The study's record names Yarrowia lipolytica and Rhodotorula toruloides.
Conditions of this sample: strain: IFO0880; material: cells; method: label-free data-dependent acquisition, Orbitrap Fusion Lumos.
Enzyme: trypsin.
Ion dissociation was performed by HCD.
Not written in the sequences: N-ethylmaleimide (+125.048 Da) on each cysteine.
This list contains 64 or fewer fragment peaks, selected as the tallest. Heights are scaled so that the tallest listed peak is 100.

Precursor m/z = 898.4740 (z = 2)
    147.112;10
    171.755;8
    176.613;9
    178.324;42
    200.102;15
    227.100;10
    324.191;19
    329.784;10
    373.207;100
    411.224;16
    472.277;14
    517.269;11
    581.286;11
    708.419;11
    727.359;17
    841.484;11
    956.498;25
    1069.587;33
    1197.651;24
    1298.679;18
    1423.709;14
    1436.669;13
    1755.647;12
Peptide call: (pyro)-QIVSSTGALDLQQVPEK
Reliability: 0.99
Mods: cyclisation to pyroglutamate on the N-terminus | Elemental formula: C78H130N20O28 | Calculated mass: 1794.9363 Da | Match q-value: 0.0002 | Order taken from the database: Q1-V3, G7-A8, L11-Q13, P15-E16
Peak labels: 147.112 [y1], 373.207 [y3], 472.277 [y4], 841.484 [y7], 956.498 [y8], 1069.587 [y9], 1197.651 [y11], 1298.679 [y12], 324.191 [b3], 411.224 [b4], 727.359 [b8], 581.286 [b6-H2O], 227.100 [internal PE]